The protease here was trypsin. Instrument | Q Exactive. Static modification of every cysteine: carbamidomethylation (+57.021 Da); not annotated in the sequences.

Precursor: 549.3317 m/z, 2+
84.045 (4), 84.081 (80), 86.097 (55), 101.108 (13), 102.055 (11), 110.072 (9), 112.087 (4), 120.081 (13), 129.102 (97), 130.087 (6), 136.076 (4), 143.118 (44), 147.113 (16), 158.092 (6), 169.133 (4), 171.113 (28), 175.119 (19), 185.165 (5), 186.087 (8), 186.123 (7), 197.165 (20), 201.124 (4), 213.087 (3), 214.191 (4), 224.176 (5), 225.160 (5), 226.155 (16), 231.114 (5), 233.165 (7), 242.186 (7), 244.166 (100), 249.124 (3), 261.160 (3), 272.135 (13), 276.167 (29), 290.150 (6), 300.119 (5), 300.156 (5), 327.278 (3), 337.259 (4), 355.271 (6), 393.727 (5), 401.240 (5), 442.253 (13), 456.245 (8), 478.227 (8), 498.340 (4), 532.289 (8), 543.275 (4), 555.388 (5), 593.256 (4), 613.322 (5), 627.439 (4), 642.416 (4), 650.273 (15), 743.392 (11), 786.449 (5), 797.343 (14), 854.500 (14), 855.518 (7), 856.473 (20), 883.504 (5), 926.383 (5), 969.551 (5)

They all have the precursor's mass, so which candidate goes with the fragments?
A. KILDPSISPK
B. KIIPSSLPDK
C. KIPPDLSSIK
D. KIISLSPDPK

Candidate D. b and y ions matched: 8 for A, 6 for B, 5 for C and 12 for D.

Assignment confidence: confident, 99%
Interpreted peaks: 84.081 is K-NH3 immonium; 86.097 is L/I immonium; 101.108 is a1; 129.102 is y1-H2O; 130.087 is y1-NH3; 147.113 is y1; 214.191 is a2; 224.176 is b2-H2O; 225.160 is b2-NH3; 226.155 is y2-H2O; 242.186 is b2; 244.166 is y2; 300.119 is internal-SPD; 327.278 is a3; 337.259 is b3-H2O; 355.271 is b3; 401.240 is internal-ISLS; 456.245 is y4; 543.275 is y5; 555.388 is b5; 642.416 is b6; 743.392 is y7; 854.500 is b8; 856.473 is y8; 969.551 is y9